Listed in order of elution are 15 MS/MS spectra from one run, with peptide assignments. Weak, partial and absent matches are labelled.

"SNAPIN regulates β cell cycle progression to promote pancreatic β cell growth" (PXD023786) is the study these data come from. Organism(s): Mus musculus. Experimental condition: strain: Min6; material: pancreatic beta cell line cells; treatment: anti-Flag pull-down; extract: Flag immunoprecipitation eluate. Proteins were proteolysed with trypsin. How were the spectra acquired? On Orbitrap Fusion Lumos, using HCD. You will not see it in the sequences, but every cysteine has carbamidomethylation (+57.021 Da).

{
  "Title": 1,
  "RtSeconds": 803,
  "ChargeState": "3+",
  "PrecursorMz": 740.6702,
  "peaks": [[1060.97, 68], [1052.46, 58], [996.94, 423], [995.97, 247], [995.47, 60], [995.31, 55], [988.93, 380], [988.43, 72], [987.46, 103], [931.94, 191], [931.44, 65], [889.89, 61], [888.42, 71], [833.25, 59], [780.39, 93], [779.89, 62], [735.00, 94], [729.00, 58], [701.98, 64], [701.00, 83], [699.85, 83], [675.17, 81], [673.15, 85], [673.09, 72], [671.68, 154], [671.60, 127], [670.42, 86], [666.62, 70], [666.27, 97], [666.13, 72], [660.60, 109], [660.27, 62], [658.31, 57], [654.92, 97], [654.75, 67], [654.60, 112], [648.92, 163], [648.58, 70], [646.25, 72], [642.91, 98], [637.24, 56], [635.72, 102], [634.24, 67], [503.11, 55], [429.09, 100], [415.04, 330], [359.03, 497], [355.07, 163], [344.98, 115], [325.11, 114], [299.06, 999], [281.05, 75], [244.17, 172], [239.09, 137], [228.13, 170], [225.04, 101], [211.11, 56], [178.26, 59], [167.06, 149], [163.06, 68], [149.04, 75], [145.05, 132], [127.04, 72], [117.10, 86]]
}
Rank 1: VQSQEETRSDEEDRASEPK (confidence 60%)
Precursor neutral mass: 2218.989 Da
Labelled peaks:
211.11: b2-NH3
228.13: b2
244.17: y2
735.00: precursor-NH3³⁺
988.43: y17-NH3²⁺
988.93: b17²⁺
996.94: y17²⁺
1052.46: y18-NH3²⁺
1060.97: y18²⁺

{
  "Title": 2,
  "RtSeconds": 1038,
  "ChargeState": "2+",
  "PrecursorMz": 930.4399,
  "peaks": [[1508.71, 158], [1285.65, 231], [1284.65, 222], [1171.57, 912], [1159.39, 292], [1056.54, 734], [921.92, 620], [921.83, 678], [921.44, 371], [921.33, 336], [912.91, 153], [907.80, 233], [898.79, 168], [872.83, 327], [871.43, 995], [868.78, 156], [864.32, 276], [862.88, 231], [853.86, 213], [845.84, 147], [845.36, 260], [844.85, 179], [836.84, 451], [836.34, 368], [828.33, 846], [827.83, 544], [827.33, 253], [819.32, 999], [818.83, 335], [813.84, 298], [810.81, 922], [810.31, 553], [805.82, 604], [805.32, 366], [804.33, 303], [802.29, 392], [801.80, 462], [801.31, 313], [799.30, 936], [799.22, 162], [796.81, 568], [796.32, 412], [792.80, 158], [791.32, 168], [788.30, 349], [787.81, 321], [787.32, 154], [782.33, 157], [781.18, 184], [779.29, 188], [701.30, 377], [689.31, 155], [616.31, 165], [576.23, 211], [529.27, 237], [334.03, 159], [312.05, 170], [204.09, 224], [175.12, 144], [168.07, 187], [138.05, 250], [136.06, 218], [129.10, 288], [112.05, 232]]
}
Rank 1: SGSSQELDGKPSASPQER (confidence 90%)
Modified residues: none
Chemical formula: C74H122N24O32
Theoretical neutral mass: 1858.8657 Da
Bonds covered: 7 of 17
Protein's organism: Mus musculus
Precursor neutral mass: 1858.865 Da
Labelled peaks:
175.12: y1
529.27: y4
576.23: b6
616.31: y5
689.31: b7
787.32: b8-NH3
804.33: b8
871.43: y8
921.44: precursor-H2O²⁺
921.92: precursor-NH3²⁺
1056.54: y10
1171.57: y11
1284.65: y12
1285.65: y12 iso1

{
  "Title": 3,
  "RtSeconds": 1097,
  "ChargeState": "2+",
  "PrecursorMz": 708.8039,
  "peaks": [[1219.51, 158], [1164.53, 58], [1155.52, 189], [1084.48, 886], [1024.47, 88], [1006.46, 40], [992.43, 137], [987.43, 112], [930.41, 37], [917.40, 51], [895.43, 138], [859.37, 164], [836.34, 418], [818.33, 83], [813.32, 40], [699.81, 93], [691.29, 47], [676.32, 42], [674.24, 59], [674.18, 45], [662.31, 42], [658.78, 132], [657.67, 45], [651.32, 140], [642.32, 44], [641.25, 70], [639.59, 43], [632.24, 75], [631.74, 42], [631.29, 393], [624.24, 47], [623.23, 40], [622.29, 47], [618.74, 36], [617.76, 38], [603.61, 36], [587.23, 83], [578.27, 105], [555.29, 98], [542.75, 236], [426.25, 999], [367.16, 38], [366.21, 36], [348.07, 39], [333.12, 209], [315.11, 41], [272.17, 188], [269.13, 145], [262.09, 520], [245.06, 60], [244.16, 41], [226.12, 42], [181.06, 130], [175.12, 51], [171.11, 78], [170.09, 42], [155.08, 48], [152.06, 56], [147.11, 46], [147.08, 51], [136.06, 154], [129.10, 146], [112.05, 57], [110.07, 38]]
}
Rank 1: NM[Oxidation]APGAGCSPGEPR (confidence 99%)
Modified residues: oxidation on M2
Chemical formula: C55H89N19O21S2
Theoretical neutral mass: 1415.5922 Da
Bonds covered: 9 of 13
Protein's organism: Mus musculus
Precursor neutral mass: 1415.593 Da
Labelled peaks:
175.12: y1
226.12: internal APG
245.06: b2-NH3
262.09: b2
269.13: b3-CH4SO
272.17: y2
315.11: b3-H2O
333.12: b3
542.75: y11²⁺
555.29: y5
578.27: y12²⁺
642.32: y6
859.37: y8
930.41: y9
987.43: y10
1084.48: y11
1155.52: y12

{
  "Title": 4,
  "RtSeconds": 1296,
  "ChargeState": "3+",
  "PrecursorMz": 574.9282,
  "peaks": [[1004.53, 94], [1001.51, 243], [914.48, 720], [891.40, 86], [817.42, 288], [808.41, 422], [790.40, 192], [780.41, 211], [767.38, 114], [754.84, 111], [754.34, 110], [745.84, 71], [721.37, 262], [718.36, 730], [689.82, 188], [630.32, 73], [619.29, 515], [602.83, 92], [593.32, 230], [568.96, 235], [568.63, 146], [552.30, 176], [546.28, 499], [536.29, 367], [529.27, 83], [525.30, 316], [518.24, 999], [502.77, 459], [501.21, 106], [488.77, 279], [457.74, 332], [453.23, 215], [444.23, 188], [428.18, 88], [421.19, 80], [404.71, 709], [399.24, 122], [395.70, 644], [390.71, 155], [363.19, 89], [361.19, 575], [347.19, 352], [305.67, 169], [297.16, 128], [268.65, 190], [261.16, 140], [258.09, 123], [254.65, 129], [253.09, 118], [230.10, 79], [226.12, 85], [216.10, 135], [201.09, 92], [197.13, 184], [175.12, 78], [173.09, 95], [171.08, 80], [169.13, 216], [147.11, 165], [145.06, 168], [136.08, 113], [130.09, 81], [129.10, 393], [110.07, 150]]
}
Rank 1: SGAEGDDPGAVHTPQER (confidence 90%)
Modified residues: none
Chemical formula: C69H107N23O29
Theoretical neutral mass: 1721.7605 Da
Bonds covered: 8 of 16
Protein's organism: Mus musculus
Precursor neutral mass: 1721.763 Da
Labelled peaks:
110.07: H immonium
145.06: b2
175.12: y1
216.10: b3
529.27: y4
546.28: y10²⁺
630.32: y5
689.82: y13²⁺
754.34: y14²⁺
754.84: y14²⁺ iso1
767.38: y6
Probably mixed in: RELHGQSPVVTPCNK, 3+, precursor 574.63. Ions: y1 147.11, y2 261.16, b3 399.24, y3 421.19, y4 518.24, b4 536.29, b5 593.32, y5 619.29, y6 718.36, b6 721.37, b7 808.41, y7 817.42, y8 914.48, y9 1001.51, b9 1004.53

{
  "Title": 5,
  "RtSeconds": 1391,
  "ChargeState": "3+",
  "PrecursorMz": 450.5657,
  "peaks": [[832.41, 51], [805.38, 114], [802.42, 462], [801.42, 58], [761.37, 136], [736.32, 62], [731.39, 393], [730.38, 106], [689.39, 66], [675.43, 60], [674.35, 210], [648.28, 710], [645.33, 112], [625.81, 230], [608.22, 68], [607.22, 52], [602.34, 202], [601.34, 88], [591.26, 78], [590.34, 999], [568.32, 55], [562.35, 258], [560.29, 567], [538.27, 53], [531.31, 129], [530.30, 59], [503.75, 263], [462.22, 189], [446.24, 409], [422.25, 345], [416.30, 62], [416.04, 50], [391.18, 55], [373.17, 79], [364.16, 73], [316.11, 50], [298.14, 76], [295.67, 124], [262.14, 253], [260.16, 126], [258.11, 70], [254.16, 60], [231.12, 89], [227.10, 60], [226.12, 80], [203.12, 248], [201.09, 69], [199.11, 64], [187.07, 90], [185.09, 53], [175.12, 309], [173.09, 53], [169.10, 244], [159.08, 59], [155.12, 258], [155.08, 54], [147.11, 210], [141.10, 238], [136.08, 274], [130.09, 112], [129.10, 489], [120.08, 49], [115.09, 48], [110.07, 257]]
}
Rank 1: VMITTSRDPSSR (confidence 90%)
Modified residues: none
Chemical formula: C54H96N18O20S
Theoretical neutral mass: 1348.6769 Da
Bonds covered: 5 of 11
Protein's organism: Mus musculus
Precursor neutral mass: 1348.675 Da
Labelled peaks:
175.12: y1
203.12: a2
231.12: b2
446.24: y4
503.75: y9²⁺
560.29: y10²⁺
625.81: y11²⁺

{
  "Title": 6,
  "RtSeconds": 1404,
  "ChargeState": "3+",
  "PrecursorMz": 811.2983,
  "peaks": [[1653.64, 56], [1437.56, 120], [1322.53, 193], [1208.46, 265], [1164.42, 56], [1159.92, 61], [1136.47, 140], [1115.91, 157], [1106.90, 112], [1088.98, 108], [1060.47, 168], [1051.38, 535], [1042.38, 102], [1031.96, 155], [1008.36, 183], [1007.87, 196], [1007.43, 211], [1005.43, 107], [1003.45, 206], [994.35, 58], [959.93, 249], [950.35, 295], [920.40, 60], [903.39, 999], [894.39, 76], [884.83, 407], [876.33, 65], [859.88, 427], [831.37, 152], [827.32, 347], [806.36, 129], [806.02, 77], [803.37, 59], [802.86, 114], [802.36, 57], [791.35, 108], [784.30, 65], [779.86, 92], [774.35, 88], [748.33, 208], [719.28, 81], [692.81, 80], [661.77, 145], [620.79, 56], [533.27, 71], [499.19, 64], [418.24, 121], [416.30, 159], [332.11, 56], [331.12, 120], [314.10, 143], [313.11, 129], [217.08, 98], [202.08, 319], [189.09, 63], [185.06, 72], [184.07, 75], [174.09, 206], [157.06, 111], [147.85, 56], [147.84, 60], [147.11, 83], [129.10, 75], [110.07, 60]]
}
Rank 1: NSESDMDSEDGEESEEEDRDK (confidence 99%)
Modified residues: none
Chemical formula: C90H138N26O51S
Theoretical neutral mass: 2430.8725 Da
Bonds covered: 15 of 20
Protein's organism: Mus musculus
Precursor neutral mass: 2430.873 Da
Labelled peaks:
129.10: y1-H2O
147.11: y1
174.09: a2
184.07: b2-H2O
185.06: b2-NH3
189.09: internal SE-CO
202.08: b2
217.08: internal SE
313.11: b3-H2O
314.10: b3-NH3
331.12: b3
332.11: internal ESD
418.24: y3
533.27: y4
661.77: y11²⁺
719.28: y12²⁺
791.35: y6
827.32: y14²⁺
876.33: y15-NH3²⁺
884.83: y15²⁺
920.40: y7
950.35: y16²⁺
1007.43: y8
1007.87: y17²⁺
1042.38: y18-H2O²⁺
1051.38: y18²⁺
1106.90: y19-H2O²⁺
1115.91: y19²⁺
1136.47: y9
1322.53: y11
1437.56: y12
1653.64: y14

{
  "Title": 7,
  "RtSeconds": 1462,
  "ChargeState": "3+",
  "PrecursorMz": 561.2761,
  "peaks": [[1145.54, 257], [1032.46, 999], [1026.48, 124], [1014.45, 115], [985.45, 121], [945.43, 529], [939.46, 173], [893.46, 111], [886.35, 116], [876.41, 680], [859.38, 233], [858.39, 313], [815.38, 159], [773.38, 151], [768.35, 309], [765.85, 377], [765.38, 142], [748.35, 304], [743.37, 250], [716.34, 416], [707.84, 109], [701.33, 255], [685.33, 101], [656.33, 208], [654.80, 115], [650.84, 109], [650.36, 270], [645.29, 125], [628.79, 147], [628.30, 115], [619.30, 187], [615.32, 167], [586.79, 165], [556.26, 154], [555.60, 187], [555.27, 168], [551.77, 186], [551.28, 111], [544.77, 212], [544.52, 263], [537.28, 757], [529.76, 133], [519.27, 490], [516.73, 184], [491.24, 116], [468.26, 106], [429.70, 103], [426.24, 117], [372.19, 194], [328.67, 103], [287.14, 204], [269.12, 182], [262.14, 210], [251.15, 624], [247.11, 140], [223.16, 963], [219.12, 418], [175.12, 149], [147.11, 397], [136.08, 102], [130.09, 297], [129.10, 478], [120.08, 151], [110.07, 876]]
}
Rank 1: HIGTQISSDSHGSIDK (confidence 99%)
Modified residues: none
Chemical formula: C69H112N22O27
Theoretical neutral mass: 1680.8067 Da
Bonds covered: 10 of 15
Protein's organism: Mus musculus
Precursor neutral mass: 1680.806 Da
Labelled peaks:
110.07: H immonium
129.10: y1-H2O
130.09: y1-NH3
147.11: y1
223.16: a2
251.15: b2
262.14: y2
269.12: internal GTQ-H2O
287.14: internal GTQ
328.67: y6²⁺
372.19: y7²⁺
429.70: y8²⁺
516.73: y10²⁺
519.27: y5
537.28: b5
555.27: precursor-H2O³⁺
555.60: precursor-NH3³⁺
628.30: y12-H2O²⁺
628.79: y12-NH3²⁺
645.29: b13-H2O²⁺
650.36: b6
656.33: y6
716.34: y14²⁺
743.37: y7
768.35: b15²⁺
858.39: y8
939.46: b9
945.43: y9
1014.45: y10-H2O
1026.48: b10
1032.46: y10
1145.54: y11

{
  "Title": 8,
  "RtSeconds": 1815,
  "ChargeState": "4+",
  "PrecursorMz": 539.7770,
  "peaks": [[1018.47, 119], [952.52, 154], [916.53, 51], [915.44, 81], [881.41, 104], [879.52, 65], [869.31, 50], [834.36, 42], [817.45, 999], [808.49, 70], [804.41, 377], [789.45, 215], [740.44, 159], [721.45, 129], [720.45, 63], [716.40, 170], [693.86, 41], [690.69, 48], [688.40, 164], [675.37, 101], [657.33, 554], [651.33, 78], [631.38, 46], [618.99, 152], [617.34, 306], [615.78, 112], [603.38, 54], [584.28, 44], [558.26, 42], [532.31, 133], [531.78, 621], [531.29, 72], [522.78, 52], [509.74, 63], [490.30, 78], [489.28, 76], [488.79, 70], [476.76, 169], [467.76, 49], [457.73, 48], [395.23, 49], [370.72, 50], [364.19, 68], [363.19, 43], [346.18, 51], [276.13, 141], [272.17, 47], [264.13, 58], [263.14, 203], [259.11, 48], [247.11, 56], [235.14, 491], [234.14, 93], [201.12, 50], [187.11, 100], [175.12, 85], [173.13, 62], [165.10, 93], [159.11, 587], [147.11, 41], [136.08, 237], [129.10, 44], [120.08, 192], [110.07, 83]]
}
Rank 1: SVDSRPQPAEHPDHLTITR (confidence 90%)
Modified residues: none
Chemical formula: C91H146N30O31
Theoretical neutral mass: 2155.0770 Da
Bonds covered: 8 of 18
Protein's organism: Mus musculus
Precursor neutral mass: 2155.079 Da
Labelled peaks:
110.07: H immonium
159.11: a2
175.12: y1
187.11: b2
264.13: b5-H2O²⁺
370.72: y6²⁺
467.76: y8-H2O²⁺
476.76: y8²⁺
490.30: y4
603.38: y5
618.99: y16³⁺
657.33: y17³⁺
693.86: y12²⁺
740.44: y6
952.52: y8

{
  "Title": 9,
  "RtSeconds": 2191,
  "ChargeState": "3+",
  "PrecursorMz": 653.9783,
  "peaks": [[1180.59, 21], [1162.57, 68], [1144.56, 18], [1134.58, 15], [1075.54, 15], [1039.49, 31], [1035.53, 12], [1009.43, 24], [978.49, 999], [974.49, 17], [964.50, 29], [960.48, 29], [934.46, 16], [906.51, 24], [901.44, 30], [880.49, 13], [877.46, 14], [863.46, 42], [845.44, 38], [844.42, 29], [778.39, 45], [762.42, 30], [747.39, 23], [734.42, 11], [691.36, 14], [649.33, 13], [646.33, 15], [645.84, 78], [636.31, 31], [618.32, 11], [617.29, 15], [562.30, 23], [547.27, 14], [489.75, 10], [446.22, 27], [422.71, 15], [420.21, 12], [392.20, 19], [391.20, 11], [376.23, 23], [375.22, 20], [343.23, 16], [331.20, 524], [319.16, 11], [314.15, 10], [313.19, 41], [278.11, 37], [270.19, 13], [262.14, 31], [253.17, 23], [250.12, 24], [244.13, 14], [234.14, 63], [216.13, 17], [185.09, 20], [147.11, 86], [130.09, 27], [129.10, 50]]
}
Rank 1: LLREDSCNAGPEDIQSR (confidence 60%)
Precursor neutral mass: 1958.913 Da
Labelled peaks:
422.71: y7²⁺
618.32: y5
844.42: y7
901.44: y8
Probably mixed in: IRYESLTDPSK, 2+, precursor 654.84. Ions: y1 147.11, y2 234.14, b2 270.19, y3 331.20, y4 446.22, y5 547.27, b4 562.30, b5 649.33, y7 747.39, b6 762.42, b7 863.46, b8 978.49, y9 1039.49, b9 1075.54, b10 1162.57

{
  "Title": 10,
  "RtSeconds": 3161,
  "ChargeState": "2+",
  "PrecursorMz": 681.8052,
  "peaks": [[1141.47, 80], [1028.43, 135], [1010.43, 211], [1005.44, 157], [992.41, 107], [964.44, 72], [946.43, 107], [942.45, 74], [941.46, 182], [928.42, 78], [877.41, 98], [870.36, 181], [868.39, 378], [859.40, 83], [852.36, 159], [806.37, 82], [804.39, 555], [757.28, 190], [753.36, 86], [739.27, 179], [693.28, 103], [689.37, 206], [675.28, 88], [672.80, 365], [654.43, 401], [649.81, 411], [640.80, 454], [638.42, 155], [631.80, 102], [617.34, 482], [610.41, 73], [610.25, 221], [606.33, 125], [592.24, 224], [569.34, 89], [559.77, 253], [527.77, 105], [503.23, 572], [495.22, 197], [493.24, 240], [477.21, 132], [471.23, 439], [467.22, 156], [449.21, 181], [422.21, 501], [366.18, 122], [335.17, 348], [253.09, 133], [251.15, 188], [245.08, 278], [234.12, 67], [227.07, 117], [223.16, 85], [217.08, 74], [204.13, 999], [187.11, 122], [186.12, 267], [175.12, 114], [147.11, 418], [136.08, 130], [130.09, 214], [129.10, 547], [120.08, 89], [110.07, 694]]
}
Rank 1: EDLHDM[Oxidation]LASMGK (confidence 99%)
Modified residues: oxidation on M6
Chemical formula: C55H91N15O21S2
Theoretical neutral mass: 1361.5955 Da
Bonds covered: 10 of 11
Precursor neutral mass: 1361.596 Da
Labelled peaks:
110.07: H immonium
129.10: y1-H2O
130.09: y1-NH3
147.11: y1
186.12: y2-H2O
187.11: y2-NH3
204.13: y2
217.08: a2
223.16: internal LH-CO
227.07: b2-H2O
245.08: b2
251.15: internal LH
253.09: internal HD
335.17: y3
366.18: internal DLH
422.21: y4
467.22: a4
471.23: y9-CH4SO²⁺
477.21: b4-H2O
493.24: y5
495.22: b4
503.23: y9²⁺
527.77: y10-CH4SO²⁺
559.77: y10²⁺
592.24: b5-H2O
606.33: y6
610.25: b5
649.81: precursor-CH4SO²⁺
672.80: precursor-H2O²⁺
689.37: y7-CH4SO
693.28: b6-CH4SO
739.27: b6-H2O
753.36: y7
757.28: b6
804.39: y8-CH4SO
806.37: b7-CH4SO
852.36: b7-H2O
868.39: y8
870.36: b7
877.41: b8-CH4SO
964.44: b9-CH4SO
1005.44: y9
1010.43: b9-H2O
1028.43: b9
1141.47: b10-H2O

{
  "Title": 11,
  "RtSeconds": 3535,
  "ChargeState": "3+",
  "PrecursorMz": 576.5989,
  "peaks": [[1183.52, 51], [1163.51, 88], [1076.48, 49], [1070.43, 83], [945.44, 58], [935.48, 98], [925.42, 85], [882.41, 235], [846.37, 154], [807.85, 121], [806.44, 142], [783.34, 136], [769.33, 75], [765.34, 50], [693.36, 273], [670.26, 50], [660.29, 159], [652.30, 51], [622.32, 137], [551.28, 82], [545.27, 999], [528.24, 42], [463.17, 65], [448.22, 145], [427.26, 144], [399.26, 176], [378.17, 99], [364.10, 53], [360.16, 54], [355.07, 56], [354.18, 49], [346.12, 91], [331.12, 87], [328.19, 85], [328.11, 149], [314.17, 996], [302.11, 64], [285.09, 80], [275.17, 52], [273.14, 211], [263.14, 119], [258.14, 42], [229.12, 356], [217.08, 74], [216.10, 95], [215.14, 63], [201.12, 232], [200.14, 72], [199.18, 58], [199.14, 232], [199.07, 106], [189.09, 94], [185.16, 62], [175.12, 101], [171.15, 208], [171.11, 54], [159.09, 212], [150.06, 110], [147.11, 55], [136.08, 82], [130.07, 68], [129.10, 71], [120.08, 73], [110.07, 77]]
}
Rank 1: LGGEAHSMVWDPSGER (confidence 99%)
Modified residues: none
Chemical formula: C73H110N22O25S
Theoretical neutral mass: 1726.7733 Da
Bonds covered: 10 of 15
Protein's organism: Mus musculus
Precursor neutral mass: 1726.775 Da
Labelled peaks:
110.07: H immonium
159.09: W immonium
171.11: b2
175.12: y1
200.14: a3
216.10: y4-NH3²⁺
273.14: y5²⁺
448.22: y4
528.24: y5-NH3
545.27: y5
652.30: b7
660.29: y6
765.34: b8-H2O
783.34: b8
807.85: y15²⁺
846.37: y7
882.41: b9
945.44: y8
1076.48: y9
1163.51: y10
1183.52: b11

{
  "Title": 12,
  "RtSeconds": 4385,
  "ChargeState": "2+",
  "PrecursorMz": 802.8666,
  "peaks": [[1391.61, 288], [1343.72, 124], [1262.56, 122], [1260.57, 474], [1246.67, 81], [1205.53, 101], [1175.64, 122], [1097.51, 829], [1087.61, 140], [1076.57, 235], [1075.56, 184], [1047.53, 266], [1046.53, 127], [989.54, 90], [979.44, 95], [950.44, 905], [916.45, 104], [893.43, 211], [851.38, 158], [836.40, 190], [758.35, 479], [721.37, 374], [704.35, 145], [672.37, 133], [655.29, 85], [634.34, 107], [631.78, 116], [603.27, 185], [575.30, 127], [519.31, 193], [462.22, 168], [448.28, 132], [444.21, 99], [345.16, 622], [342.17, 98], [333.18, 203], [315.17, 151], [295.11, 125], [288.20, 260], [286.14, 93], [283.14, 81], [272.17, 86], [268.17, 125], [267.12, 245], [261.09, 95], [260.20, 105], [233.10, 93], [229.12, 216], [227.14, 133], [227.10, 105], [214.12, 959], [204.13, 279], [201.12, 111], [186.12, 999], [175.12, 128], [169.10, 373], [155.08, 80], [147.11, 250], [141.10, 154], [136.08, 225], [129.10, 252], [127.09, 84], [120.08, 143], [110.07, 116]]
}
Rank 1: VNMCAAFCYEVLK (confidence 90%)
Modified residues: only the fixed ones
Chemical formula: C70H109N17O20S3
Theoretical neutral mass: 1603.7197 Da
Bonds covered: 4 of 12
Protein's organism: Mus musculus
Precursor neutral mass: 1603.719 Da
Labelled peaks:
120.08: F immonium
129.10: y1-H2O
136.08: Y immonium
147.11: y1
186.12: a2
214.12: b2
260.20: y2
345.16: b3
634.34: y5-NH3
1260.57: y10
1391.61: y11

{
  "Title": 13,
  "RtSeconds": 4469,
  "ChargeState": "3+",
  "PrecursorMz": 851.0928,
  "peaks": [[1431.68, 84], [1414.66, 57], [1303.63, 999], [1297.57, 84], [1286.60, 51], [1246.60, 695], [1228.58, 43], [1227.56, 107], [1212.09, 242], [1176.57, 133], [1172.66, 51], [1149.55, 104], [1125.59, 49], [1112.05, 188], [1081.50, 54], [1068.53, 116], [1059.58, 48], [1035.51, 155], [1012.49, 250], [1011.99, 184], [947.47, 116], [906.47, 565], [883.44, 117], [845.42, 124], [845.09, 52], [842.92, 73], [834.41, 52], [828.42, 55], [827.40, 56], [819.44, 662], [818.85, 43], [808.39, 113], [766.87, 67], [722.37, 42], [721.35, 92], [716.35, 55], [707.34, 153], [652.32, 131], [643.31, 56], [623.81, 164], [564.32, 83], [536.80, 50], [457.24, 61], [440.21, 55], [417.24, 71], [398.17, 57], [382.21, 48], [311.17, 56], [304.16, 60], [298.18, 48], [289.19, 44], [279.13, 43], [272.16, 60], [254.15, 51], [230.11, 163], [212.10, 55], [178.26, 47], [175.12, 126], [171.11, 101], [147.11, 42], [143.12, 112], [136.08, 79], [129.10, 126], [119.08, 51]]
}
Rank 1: KAESLEQLQLEYTSVREENER (confidence 90%)
Modified residues: none
Chemical formula: C107H175N31O41
Theoretical neutral mass: 2550.2562 Da
Bonds covered: 9 of 20
Protein's organism: Mus musculus
Precursor neutral mass: 2550.257 Da
Labelled peaks:
136.08: Y immonium
175.12: y1
304.16: y2
311.17: b3-H2O
845.09: precursor-H2O³⁺
845.42: precursor-NH3³⁺
883.44: y14²⁺
947.47: y15²⁺
1011.99: y16²⁺
1012.49: y16²⁺ iso1
1068.53: y17²⁺
1112.05: y18²⁺
1176.57: y19²⁺
1212.09: y20²⁺
Probably mixed in: GITQGPNESPSAFLER, 2+, precursor 851.92. Ions: b2 171.11, b3 272.16, y3 417.24, b5 457.24, y4 564.32, y7 819.44, y8 906.47, y9 1035.51, y10 1149.55, y11 1246.60, b13 1286.60, y12 1303.63, y13 1431.68

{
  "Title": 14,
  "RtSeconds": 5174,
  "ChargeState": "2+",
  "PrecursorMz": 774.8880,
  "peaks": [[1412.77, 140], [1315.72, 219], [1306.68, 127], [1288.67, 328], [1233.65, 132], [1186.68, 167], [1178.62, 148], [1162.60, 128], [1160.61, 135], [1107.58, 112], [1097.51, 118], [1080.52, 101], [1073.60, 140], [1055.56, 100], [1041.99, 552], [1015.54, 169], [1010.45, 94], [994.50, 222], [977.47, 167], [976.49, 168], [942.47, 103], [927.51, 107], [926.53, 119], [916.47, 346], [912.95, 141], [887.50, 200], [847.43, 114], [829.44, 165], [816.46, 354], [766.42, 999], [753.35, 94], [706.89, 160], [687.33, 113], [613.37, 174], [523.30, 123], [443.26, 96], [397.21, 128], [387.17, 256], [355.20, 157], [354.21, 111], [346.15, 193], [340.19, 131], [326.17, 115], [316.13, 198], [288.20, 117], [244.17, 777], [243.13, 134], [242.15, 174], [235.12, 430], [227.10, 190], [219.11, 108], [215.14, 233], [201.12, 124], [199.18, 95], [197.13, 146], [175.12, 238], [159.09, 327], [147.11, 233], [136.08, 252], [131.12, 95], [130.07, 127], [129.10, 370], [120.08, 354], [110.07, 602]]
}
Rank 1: WEAFVSGPLAETNK (confidence 90%)
Modified residues: none
Chemical formula: C71H105N17O22
Theoretical neutral mass: 1547.7620 Da
Bonds covered: 6 of 13
Protein's organism: Mus musculus
Precursor neutral mass: 1547.761 Da
Labelled peaks:
120.08: F immonium
129.10: y1-H2O
147.11: y1
159.09: W immonium
316.13: b2
387.17: b3
829.44: y8
916.47: y9
1015.54: y10
1162.60: y11
1233.65: y12
Probably mixed in: HPELFEALGIAQPK, 2+, precursor 775.42. Ions: b2 235.12, y2 244.17, y4 443.26, y6 613.37, b6 753.35, y9 926.53, b9 994.50, y10 1073.60, b10 1107.58, b11 1178.62, y11 1186.68, b12 1306.68, y12 1315.72, y13 1412.77

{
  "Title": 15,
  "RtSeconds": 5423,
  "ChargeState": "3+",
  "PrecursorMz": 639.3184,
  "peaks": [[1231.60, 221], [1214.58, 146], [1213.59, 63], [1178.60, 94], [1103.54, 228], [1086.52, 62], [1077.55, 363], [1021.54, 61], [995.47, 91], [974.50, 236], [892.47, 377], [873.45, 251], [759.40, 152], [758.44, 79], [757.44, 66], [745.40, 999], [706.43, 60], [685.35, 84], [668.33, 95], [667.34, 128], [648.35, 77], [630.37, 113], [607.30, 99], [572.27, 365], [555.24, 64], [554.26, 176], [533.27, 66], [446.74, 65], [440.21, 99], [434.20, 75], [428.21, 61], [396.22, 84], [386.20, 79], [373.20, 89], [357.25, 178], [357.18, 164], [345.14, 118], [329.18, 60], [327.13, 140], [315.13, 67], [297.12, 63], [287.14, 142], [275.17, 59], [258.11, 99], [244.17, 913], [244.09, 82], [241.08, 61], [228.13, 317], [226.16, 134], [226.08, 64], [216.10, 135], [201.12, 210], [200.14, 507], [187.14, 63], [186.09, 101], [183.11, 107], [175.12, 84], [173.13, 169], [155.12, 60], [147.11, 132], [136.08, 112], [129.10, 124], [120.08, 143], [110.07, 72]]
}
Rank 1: NLENTIQETNECLLPK (confidence 99%)
Modified residues: only the fixed ones
Chemical formula: C80H134N22O30S
Theoretical neutral mass: 1914.9357 Da
Bonds covered: 11 of 15
Protein's organism: Mus musculus
Precursor neutral mass: 1914.933 Da
Labelled peaks:
129.10: y1-H2O
147.11: y1
200.14: a2
216.10: internal NT
226.08: internal EN-H2O
226.16: y2-H2O
228.13: b2
244.09: internal EN
244.17: y2
258.11: internal QE
327.13: internal ENT-H2O
329.18: a3
345.14: internal ENT
357.18: b3
357.25: y3
554.26: b5-H2O
555.24: b5-NH3
572.27: b5
607.30: y10-H2O²⁺
667.34: b6-H2O
668.33: b6-NH3
685.35: b6
759.40: y6
873.45: y7
974.50: y8
1086.52: y9-NH3
1103.54: y9
1213.59: y10-H2O
1214.58: y10-NH3
1231.60: y10
Probably mixed in: VTGQFPWSSLR, 2+, precursor 639.33. Ions: y1 175.12, b2 201.12, b4 386.20, b5 533.27, y5 648.35, y6 745.40, y7 892.47, y9 1077.55, y10 1178.60